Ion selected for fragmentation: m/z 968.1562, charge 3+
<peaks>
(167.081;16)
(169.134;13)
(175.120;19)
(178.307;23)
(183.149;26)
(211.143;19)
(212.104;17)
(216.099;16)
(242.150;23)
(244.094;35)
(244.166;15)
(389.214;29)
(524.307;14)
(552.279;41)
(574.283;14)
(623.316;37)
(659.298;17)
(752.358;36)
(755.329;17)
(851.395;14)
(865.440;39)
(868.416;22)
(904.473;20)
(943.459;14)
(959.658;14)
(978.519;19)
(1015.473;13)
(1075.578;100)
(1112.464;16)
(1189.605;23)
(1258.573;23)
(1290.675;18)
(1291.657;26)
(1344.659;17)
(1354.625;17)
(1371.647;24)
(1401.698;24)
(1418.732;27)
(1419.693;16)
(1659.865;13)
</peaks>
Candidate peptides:
1. EGESKQNLEDQIIQTNPILEAYGNAK: 0.99
PTMs: none; Chemical formula: C124H200N34O46; Calculated monoisotopic mass: 2901.4356 Da; Share of listed intensity explained: 73%; Bond coverage: 14 of 25; Neutral mass: 2901.447 Da; Order taken from the database: E1-Q6, N7-E9, D10-Q11, G23-K26
Peak labels:
y4: 389.214
y5: 552.279
y6: 623.316
y7: 752.358
y8: 865.440
y9: 978.519
y10: 1075.578
y11: 1189.605
y12: 1290.675
y13: 1418.732
b6: 659.298
b9: 1015.473
b11: 1258.573
b12: 1371.647
y13-NH3: 1401.698
b7-H2O: 755.329
b8-H2O: 868.416
b12-NH3: 1354.625
int(PI-CO): 183.149
int(PI): 211.143
int(NP): 212.104
int(TN): 216.099
int(QI): 242.150
int(DQ): 244.094
int(PILEA): 524.307

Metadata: Recorded for this sample: organism: Pseudodiploria strigosa; material: coral nubbin (tissue with skeleton). Proteolysis was carried out with trypsin. Measurements were performed with Orbitrap Fusion Lumos as the instrument.